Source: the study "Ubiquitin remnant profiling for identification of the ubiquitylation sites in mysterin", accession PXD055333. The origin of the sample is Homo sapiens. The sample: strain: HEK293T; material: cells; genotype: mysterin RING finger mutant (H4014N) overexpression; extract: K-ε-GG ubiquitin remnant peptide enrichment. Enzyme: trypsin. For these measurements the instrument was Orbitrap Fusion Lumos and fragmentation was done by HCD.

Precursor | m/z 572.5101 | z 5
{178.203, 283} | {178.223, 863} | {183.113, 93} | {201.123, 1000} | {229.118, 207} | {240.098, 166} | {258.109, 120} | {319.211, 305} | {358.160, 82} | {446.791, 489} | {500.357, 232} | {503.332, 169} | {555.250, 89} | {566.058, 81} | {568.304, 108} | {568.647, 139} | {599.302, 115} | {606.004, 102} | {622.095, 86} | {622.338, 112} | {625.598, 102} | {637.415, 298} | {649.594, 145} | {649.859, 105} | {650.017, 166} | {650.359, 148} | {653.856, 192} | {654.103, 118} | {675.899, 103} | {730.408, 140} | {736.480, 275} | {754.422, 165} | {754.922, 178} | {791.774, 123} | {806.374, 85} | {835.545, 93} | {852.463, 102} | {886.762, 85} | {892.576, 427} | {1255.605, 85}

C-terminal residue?
R, that is, arginine.

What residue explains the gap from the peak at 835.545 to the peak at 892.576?
Observed 57.031, residue mass 57.021, matched to glycine (G).

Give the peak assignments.
201.123 (a2); 229.118 (b2); 240.098 (int(EQ-H2O)); 258.109 (int(EQ)); 319.211 (y5^2); 358.160 (b3); 446.791 (y8^2); 500.357 (y4); 503.332 (y9^2); 568.304 (y16^3); 599.302 (b5); 606.004 (y17^3); 637.415 (y5); 675.899 (y12^2); 730.408 (y19^3); 736.480 (y6); 754.922 (y14^2); 791.774 (y21^3); 835.545 (y7); 892.576 (y8)

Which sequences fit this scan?
DLEQLAK[+114.0429]MLGHSADETIGVVHLVLR
Assignment confidence: 0.99
Also possible: -

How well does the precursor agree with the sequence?
The expected m/z is 572.5097, making the error +0.7 ppm.

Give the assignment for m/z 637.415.
m/z 637.415 is y5: the last 5 residues (HLVLR), charge 1+.

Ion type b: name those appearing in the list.
b2, b3 and b5.